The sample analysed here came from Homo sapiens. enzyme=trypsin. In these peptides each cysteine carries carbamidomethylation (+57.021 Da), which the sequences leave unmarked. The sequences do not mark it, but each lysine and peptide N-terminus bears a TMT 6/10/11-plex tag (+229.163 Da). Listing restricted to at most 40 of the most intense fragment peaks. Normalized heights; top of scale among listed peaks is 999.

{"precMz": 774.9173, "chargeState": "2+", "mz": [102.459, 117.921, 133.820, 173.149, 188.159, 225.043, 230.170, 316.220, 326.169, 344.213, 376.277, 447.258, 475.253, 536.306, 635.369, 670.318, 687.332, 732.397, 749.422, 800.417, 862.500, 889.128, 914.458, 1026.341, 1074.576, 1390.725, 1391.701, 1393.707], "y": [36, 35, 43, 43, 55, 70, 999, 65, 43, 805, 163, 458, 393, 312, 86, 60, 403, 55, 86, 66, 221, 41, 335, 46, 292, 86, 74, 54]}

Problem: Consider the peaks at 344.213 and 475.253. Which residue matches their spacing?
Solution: The peaks are 131.040 apart, matching methionine (M) with residue mass 131.040.

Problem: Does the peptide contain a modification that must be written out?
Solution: No.

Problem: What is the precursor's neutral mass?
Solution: The m/z less the proton mass (1.00728), all multiplied by 2, is 1547.820 Da.

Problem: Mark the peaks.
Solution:
* 376.277 = y1
* 536.306 = y2
* 635.369 = y3
* 749.422 = y4
* 862.500 = y5
* 1074.576 = y7
* 344.213 = b1
* 475.253 = b2
* 687.332 = b4
* 800.417 = b5
* 914.458 = b6
* 732.397 = y4-17
* 316.220 = a1
* 447.258 = a2
* 326.169 = PDL internal
* 230.170 = tag ion

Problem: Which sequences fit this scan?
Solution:
1. NMPDLNVCK | 99%

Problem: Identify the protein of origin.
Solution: BMP-2-inducible protein kinase (BMP2K, Q9NSY1), residues 85 to 93.

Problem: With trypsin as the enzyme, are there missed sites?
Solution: No missed sites.

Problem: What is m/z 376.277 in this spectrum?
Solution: At m/z 376.277: y1, corresponding to the last residue (K), charge 1+.

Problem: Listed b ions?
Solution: b1, b2, b4, b5 and b6.